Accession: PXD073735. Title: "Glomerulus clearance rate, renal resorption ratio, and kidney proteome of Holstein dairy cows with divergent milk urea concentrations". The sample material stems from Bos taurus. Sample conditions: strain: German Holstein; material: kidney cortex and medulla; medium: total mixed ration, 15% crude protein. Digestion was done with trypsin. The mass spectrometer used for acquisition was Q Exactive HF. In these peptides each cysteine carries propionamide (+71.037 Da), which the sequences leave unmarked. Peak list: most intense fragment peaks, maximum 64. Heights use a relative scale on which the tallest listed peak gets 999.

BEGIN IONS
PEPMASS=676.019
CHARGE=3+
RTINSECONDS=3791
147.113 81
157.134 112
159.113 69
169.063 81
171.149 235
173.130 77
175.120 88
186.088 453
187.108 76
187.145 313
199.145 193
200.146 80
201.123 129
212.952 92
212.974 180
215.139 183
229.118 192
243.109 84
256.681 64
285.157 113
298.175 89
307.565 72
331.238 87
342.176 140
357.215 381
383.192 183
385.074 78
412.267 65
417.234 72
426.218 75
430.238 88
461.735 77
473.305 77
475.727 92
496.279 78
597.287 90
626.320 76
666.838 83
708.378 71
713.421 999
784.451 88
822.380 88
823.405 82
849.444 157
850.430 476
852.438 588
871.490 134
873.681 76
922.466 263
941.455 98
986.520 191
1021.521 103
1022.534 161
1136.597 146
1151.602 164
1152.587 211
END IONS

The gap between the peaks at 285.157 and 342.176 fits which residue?
Measured gap 57.019 versus residue mass 57.021: a match to glycine (G).

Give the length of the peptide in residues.
The peptide is 21 residues long.

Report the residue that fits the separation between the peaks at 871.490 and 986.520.
The step is 115.030; aspartate (D) has residue mass 115.027 and matches it.

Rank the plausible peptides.
- GQVGGQVSVEVDSAPGIDLAK [99%]

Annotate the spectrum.
147.113 y1, 169.063 b2-17, 186.088 b2, 201.123 y2-17, 243.109 int(GGQ), 285.157 b3, 331.238 y3, 342.176 b4, 357.215 y7^2, 383.192 int(PGID), 496.279 int(PGIDL), 626.320 b7, 713.421 y7, 784.451 y8, 871.490 y9, 941.455 b10, 986.520 y10, 1022.534 b11-18

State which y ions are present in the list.
y1, y3, y7, y8, y9 and y10.

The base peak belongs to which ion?
The annotation at m/z 713.421 is y7, which stands for the last 7 residues (PGIDLAK), charge 1+.

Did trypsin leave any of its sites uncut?
No, none.

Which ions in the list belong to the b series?
b2, b3, b4, b7 and b10.